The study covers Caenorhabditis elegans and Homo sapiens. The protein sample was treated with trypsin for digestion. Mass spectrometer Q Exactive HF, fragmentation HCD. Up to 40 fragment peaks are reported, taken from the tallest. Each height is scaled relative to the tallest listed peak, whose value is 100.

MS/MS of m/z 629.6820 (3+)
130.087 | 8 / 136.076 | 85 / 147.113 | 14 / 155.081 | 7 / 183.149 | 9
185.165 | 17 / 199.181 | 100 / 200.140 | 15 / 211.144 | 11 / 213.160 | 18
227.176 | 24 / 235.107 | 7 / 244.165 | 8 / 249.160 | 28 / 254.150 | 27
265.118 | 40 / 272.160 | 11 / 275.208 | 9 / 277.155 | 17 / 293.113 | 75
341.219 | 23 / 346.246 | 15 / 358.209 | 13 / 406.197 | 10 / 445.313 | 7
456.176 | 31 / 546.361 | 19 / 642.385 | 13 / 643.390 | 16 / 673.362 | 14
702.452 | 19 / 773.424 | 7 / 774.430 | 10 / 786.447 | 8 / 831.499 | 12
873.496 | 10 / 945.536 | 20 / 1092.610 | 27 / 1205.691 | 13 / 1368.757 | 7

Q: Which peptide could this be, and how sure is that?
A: LIYEYLFNEGVTVAKK
Assignment confidence: secure

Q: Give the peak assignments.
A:
  147.113 y1
  275.208 y2
  346.246 y3
  445.313 y4
  546.361 y5
  702.452 y7
  831.499 y8
  945.536 y9
  1092.610 y10
  1205.691 y11
  1368.757 y12
  227.176 b2
  130.087 y1-NH3
  199.181 a2
  200.140 int(AK)
  249.160 int(IY-CO)
  254.150 int(TVA-H2O)
  265.118 int(YE-CO)
  272.160 int(TVA)
  277.155 int(IY)
  293.113 int(YE)
  406.197 int(IYE)
  456.176 int(YEY)
  136.076 imm. Y